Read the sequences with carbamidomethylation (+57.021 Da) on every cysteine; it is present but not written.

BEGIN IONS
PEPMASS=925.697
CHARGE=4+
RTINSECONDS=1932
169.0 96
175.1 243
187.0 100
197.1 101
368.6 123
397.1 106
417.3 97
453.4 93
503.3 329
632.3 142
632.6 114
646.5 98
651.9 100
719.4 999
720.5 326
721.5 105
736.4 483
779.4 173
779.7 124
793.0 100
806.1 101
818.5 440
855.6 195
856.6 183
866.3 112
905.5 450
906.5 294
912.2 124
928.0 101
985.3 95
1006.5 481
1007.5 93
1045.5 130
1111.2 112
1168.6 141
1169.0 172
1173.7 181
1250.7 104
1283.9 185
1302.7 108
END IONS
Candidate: KTQQLHPVLQKPSVFGNDSDDDDETSVSESLQR [firm, 99%]
Calculated mass: 3698.7660 Da; Matched intensity: 68%; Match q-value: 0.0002; From protein: Nuclear speckle splicing regulatory protein 1 (NSRP1, Q9H0G5); Position in protein: 15-47; Protein's organism: Homo sapiens
Peak labels:
| m/z | ion |
|---|---|
| 175.1 | y1 |
| 368.6 | b6^2 |
| 417.3 | b7^2 |
| 453.4 | y8^2 |
| 503.3 | y4 |
| 632.3 | y5 |
| 651.9 | b11^2 |
| 719.4 | y6 |
| 720.5 | y6 13C |
| 736.4 | b6 |
| 779.4 | b21^3 |
| 793.0 | b14^2 |
| 818.5 | y7 |
| 905.5 | y8 |
| 906.5 | y8 13C |
| 985.3 | y18^2 |
| 1006.5 | y9 |
| 1007.5 | y9 13C |
| 1173.7 | b10 |
| 1250.7 | y11 |

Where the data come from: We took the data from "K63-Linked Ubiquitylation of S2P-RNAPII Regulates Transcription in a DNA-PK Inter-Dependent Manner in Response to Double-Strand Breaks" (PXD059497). The biological source of the sample is Homo sapiens. Cell lysis, immunoprecipitation with anti-S2P-RNAPII or IgG, on-bead digestion; EvoSep ONE LC coupled to Orbitrap Fusion Lumos with FAIMS Pro, label-free quantitation. Experimental condition: strain: U2OS; material: cell lysate immunoprecipitate; treatment: neocarzinostatin; time: 2 h; antibody: S2P-RNAPII; extract: immunoprecipitation, on-bead digestion. The proteins had been digested by trypsin. The instrument in this experiment was Orbitrap Fusion Lumos; ions were fragmented by HCD. Fragments were measured at unit resolution, so match them within 0.5 m/z.